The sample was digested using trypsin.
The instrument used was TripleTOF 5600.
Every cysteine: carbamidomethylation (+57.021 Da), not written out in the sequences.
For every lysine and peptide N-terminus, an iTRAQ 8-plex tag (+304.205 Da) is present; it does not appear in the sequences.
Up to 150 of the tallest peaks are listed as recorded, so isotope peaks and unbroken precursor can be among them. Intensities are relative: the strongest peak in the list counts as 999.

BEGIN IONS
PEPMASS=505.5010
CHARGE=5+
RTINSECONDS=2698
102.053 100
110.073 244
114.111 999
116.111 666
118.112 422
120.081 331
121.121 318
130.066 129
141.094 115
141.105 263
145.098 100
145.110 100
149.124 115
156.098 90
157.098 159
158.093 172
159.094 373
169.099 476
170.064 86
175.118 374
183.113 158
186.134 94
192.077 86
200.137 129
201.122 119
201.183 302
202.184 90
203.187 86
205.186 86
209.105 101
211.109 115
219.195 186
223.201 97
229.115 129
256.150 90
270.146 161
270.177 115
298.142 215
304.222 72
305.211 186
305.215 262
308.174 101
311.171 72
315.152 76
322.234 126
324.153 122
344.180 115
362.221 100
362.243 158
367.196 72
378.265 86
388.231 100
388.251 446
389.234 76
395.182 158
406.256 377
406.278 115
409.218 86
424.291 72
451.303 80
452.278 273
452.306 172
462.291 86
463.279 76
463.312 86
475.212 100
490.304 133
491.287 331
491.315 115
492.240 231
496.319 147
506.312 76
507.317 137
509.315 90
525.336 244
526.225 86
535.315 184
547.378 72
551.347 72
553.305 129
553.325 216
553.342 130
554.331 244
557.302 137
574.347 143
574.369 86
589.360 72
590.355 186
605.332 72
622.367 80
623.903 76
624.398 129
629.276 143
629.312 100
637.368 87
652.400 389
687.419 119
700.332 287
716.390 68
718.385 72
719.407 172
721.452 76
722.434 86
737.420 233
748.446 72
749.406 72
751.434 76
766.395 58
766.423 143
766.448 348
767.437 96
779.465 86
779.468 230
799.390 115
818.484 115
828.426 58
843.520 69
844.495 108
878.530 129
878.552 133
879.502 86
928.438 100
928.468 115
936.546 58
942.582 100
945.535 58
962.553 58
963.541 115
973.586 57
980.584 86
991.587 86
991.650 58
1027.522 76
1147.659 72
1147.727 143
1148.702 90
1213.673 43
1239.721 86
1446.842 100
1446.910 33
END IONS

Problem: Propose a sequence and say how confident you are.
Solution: TFVNITPAEVGVLVGKDR
Confidence: 0.99

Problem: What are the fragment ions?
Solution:
175.118: y1
722.434: y3
779.468: y4
878.530: y5
496.319: y6^2
1147.727: y8
574.369: y8^2
623.903: y9^2
1446.842: y11
936.546: y15^2
406.256: b1
553.325: b2
652.400: b3
766.448: b4
980.584: b6
158.093: y1-NH3
535.315: b2-H2O
749.406: b4-NH3
962.553: b6-H2O
963.541: b6-NH3
378.265: a1
525.336: a2
624.398: a3
270.146: int. TPA
298.142: int. PAE
305.211: intact tag
114.111: reporter ion
116.111: reporter ion
118.112: reporter ion
121.121: reporter ion

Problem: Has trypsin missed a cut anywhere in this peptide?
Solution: 1; cleavage was missed after K16.

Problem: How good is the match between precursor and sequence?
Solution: Calculation gives m/z 505.5009, hence an error of +0.2 ppm.